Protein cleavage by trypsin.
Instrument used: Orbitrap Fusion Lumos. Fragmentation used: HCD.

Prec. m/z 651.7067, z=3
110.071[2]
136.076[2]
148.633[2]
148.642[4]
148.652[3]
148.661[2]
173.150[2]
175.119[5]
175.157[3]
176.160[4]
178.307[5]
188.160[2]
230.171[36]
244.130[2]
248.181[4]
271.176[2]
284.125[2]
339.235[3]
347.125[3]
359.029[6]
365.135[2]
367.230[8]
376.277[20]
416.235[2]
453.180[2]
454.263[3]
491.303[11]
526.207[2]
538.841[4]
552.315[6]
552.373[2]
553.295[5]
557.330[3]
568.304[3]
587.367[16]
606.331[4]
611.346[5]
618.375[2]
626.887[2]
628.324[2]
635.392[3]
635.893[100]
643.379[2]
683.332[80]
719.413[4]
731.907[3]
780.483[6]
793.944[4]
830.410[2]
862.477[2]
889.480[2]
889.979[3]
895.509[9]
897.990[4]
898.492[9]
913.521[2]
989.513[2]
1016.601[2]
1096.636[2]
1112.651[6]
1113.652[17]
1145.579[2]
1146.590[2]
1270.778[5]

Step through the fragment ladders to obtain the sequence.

For precursor m/z 651.7067 and charge 3+: neutral mass 1952.098 Da.

We read the y series from the C-terminus, starting from water plus a proton (19.018):
y1 376.277: +357.259 = K(+229.16)
y2 491.303: +115.026 = D
y3 606.331: +115.028 = D
y4 719.413: +113.082 = L/I
y 1270.778: +551.365 = residues left unassigned
From the last y ion to the whole peptide (MH+): 682.33 = residues left unassigned

The b ions, taken from the N-terminus, build up from a proton (1.007):
b1 367.230: +366.223 = H with the terminal +229.16
b2 454.263: +87.033 = S
b3 568.304: +114.041 = N
b4 683.332: +115.028 = D

Reading, N- to C-terminus: (+229.16)-HSND[gap 551.365]LDDK(+229.16) (unresolved stretches are given as masses). Each L may be isoleucine.

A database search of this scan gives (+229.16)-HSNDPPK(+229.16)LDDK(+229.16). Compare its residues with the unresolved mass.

PPK(+229.16) weighs 551.363, for the gap of 551.365.
The whole peptide comes to 1952.094 Da, against 1952.098 measured.

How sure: confident, 99%
Peaks accounted for: {"y1": 376.28, "y2": 491.30, "y3": 606.33, "y4": 719.41, "y5++": 538.84, "y6++": 587.37, "y7": 1270.78, "y7++": 635.89, "y10++": 793.94, "b1": 367.23, "b2": 454.26, "b3": 568.30, "b4": 683.33, "b9++": 731.91, "y7-H2O++": 626.89, "a1": 339.24, "internal PPK(+229.16)": 552.37, "internal PPK(+229.16)LD": 780.48, "internal PPK(+229.16)LDD": 895.51, "imm H": 110.07, "whole tag": 230.17}